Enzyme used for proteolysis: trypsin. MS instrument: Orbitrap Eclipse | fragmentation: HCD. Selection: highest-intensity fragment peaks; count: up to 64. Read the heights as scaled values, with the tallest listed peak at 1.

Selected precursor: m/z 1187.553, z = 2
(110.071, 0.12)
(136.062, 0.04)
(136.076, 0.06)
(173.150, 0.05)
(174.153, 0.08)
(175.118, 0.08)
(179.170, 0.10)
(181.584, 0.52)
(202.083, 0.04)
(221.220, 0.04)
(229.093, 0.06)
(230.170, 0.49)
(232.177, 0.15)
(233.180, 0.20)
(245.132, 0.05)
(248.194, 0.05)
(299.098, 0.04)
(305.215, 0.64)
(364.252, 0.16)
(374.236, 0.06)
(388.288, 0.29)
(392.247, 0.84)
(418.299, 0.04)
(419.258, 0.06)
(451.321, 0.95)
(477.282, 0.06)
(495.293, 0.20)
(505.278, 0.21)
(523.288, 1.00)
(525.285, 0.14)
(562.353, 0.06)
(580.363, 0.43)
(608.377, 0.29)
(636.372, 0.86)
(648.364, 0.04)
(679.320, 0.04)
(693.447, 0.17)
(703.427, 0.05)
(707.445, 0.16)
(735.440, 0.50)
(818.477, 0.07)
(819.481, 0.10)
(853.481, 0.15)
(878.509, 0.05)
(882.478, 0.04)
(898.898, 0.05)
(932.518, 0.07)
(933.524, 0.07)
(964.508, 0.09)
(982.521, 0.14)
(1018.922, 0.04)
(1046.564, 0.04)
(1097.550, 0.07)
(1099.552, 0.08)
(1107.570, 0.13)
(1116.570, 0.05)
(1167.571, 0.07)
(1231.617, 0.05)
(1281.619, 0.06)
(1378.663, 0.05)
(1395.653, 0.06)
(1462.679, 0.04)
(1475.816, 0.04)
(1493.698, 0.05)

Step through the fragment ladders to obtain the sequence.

Precursor m/z 1187.553 at 2+ works out to 2373.091 Da neutral mass.

y ions in order from the C-terminus, measured from water plus a proton (19.018):
y1 451.321: +432.303 = K(+304.21)
y2 580.363: +129.042 = E
y3 693.447: +113.084 = L/I
y4 853.481: +160.034 = C(+57.02)
y5 982.521: +129.040 = E
y6 1097.550: +115.029 = D
Going from the last y ion to the whole peptide (MH+): 1276.55 = a stretch of undetermined residues

b series (read from the N-terminus; start 1.007, a proton):
b1 392.247: +391.240 = S with the terminal +304.21
b2 523.288: +131.041 = M
b3 636.372: +113.084 = L/I
b4 735.440: +99.068 = V
b5 882.478: +147.038 = M(+15.99)

Across the two ladders, b 882.478 to the complement of y 1097.550: 395.08 = a stretch of undetermined residues

What the steps support is [TMTpro]-SMLVM[Oxidation][395.08 Da]DEC[Carbamidomethyl]LEK[TMTpro]; they leave the rest open. Leu and Ile weigh the same, so both are written L.

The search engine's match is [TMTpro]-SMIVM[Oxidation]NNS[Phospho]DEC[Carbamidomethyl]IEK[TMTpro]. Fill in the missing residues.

- NNS[Phospho]: calculated 395.084, observed 395.08
The whole peptide comes to 2373.091 Da, against 2373.091 measured.

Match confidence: 99%
Labelled peaks:
| m/z | ion |
|---|---|
| 523.288 | b2 |
| 451.321 | y1 |
| 636.372 | b3 |
| 392.247 | b1 |
| 305.215 | cleaved tag |
| 735.440 | b4 |
| 580.363 | y2 |
| 608.377 | a3 |
| 505.278 | b2-H2O |
| 495.293 | a2 |
| 693.447 | y3 |
| 707.445 | a4 |
| 364.252 | a1 |
| 853.481 | y4 |
| 982.521 | y5 |
| 964.508 | y5-H2O |
| 818.477 | b5-CH4SO |
| 933.524 | b6-CH4SO iso1 |
| 1097.550 | y6 |
| 932.518 | b6-CH4SO |
| 562.353 | y2-H2O |
| 229.093 | internal-NN |
| 245.132 | internal-MI |
| 1046.564 | b7-CH4SO |
| 882.478 | b5 |